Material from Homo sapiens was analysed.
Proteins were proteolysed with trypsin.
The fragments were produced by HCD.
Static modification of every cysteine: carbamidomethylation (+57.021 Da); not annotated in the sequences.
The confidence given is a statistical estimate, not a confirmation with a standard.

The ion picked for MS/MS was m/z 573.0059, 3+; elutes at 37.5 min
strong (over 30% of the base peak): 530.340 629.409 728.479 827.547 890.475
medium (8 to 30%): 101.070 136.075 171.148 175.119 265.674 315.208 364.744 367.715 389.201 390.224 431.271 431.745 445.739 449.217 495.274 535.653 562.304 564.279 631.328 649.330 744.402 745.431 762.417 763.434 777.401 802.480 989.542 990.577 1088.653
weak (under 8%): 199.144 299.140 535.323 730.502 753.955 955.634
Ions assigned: [(101.07, "Imm-Q"), (171.15, "int(VV-CO)"), (175.12, "y_1"), (199.14, "int(VV)"), (265.67, "y_4(2+)"), (315.21, "y_5(2+)"), (364.74, "y_6(2+)"), (431.27, "y_3"), (445.74, "b_8(2+)"), (449.22, "int(PDHV)"), (495.27, "b_9(2+)"), (530.34, "y_4"), (562.30, "b_5"), (629.41, "y_5"), (649.33, "b_6"), (728.48, "y_6"), (744.40, "b_7-H2O"), (745.43, "y_13-NH3(2+)"), (762.42, "b_7"), (763.43, "b_14-NH3(2+)"), (827.55, "y_7"), (890.48, "b_8"), (989.54, "b_9")]
Proposed peptide: LPDHVSIQVVVVQKR
Confidence in the match: firm
Not ruled out: none close
Chemical formula: C77H133N23O21
Precursor mass error: -5.1 ppm
Order not shown by the fragments: L1-V5, Q13-K14